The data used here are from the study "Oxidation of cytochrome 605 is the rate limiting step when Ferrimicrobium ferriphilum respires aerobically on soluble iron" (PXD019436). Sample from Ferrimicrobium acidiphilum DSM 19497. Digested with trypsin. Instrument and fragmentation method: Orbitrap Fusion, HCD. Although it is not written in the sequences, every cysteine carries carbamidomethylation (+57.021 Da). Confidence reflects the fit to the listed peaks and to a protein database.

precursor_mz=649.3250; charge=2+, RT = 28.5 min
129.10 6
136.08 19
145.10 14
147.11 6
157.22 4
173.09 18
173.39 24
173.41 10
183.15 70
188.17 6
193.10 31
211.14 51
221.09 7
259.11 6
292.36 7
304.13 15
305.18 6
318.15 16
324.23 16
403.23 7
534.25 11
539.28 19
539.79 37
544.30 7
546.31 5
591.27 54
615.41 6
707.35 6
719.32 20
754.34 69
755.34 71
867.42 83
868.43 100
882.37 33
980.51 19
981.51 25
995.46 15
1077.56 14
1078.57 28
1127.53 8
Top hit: GYPILYGGGDSAK, 99%
Mods: none; Formula: C59H88N14O19; Share of listed intensity explained: 39%; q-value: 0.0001; Stretches of unproven order: G1-Y2, G8-D10, S11-A12
Explained peaks: y1 at 147.11, y3 at 305.18, y6 at 534.25, y7 at 591.27, y8 at 754.34, y9 at 867.42, y10 at 980.51, y11 at 1077.56, y11++ at 539.28, b2 at 221.09, b3 at 318.15, y1-H2O at 129.10, a2 at 193.10, int(PIL) at 324.23, immonium Y at 136.08